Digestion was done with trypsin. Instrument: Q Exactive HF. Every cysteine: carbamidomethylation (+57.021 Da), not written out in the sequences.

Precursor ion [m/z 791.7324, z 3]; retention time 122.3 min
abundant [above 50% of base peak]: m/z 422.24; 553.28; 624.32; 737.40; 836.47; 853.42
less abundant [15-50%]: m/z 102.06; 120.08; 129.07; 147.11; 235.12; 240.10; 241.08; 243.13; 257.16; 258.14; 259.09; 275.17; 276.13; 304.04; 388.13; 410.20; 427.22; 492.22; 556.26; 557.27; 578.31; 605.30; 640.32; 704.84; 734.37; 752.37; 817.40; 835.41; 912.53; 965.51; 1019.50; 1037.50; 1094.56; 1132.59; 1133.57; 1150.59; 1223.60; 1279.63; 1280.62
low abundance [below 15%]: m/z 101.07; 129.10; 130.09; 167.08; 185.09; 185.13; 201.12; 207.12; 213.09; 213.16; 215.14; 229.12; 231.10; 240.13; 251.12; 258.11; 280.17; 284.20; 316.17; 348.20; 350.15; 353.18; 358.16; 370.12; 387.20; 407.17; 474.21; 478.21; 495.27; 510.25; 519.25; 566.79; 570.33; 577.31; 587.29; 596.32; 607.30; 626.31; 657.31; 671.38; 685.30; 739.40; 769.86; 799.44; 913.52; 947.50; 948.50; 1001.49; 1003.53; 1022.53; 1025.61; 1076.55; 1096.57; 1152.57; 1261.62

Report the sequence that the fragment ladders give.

Neutral mass 2372.175 Da (precursor m/z 791.7324, 3+).

y series, C-terminal residue first, counted from water plus a proton (19.018):
y1 147.11: +128.09 = K
y2 275.17: +128.06 = Q
y3 422.24: +147.07 = F
y4 553.28: +131.04 = M
y5 624.32: +71.04 = A
y6 737.40: +113.08 = L/I
y7 836.47: +99.07 = V
y8 965.51: +129.04 = E
y9 1094.56: +129.05 = E
y10 1223.60: +129.04 = E
Gap from the last y ion to MH+: 1149.58 = an open gap

The b ladder begins at 1.007 (a proton) and is read from the N-terminus:
b2 258.11: +257.10 = a gap consistent with A + W, or C(+57.02) + P, or E + Q
b4 492.22: +234.11 = a gap consistent with A + Y, or F + S, or H + P
b5 605.30: +113.08 = L/I
b6 752.37: +147.07 = F
b7 853.42: +101.05 = T
b9 1037.50: +184.08 = a gap consistent with P + S
b10 1150.59: +113.09 = L/I
b11 1279.63: +129.04 = E

Sequence with mass gaps: <gap 257.10><gap 234.11>LFT<gap 184.08>LEEEVLAMFQK. Any L could be I.

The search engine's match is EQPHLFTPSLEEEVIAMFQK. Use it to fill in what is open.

EQ accounts for the 257.10 gap (calc. 257.101).
PH accounts for the 234.11 gap (calc. 234.112).
PS accounts for the 184.08 gap (calc. 184.085).
The whole peptide comes to 2372.172 Da, against 2372.175 measured.

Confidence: 99%
Peak labels: y1 147.11, y2 275.17, y3 422.24, y4 553.28, y5 624.32, y6 737.40, y7 836.47, y8 965.51, y9 1094.56, y10 1223.60, b2 258.11, b4 492.22, b5 605.30, b6 752.37, b7 853.42, b7(2+) 427.22, b9 1037.50, b9(2+) 519.25, b10 1150.59, b11 1279.63, b11(2+) 640.32, b12(2+) 704.84, y1-H2O 129.10, y1-NH3 130.09, y2-H2O 257.16, y2-NH3 258.14, y5-NH3 607.30, y8-H2O 947.50, y9-H2O 1076.55, b2-H2O 240.10, b2-NH3 241.08, b4-H2O 474.21, b5-H2O 587.29, b6-H2O 734.37, b7-H2O 835.41, b9-H2O 1019.50, b9-H2O(2+) 510.25, b10-H2O 1132.59, b10-NH3 1133.57, b10-H2O(2+) 566.79, b11-H2O 1261.62, a1 102.06, a5 577.31, int PS-H2O 167.08, int PS 185.09, int IA 185.13, int SL 201.12, int PH-CO 207.12, int VI 213.16, int LE-CO 215.14, int EV 229.12, int EE-CO 231.10, int PH 235.12, int LE 243.13, int EE 259.09, int FQ 276.13, int VIA 284.20, int PHL 348.20, int AMF 350.15, int EEV 358.16, int EEE-H2O 370.12, int EEE 388.13, int MFQ 407.17, int AMFQ 478.21, int PHLF 495.27, int PSLEE 556.26, int PHLFT 596.32, int PSLEEE 685.30, imm(Q) 101.07, imm(F) 120.08, y8-H2O isotope 948.50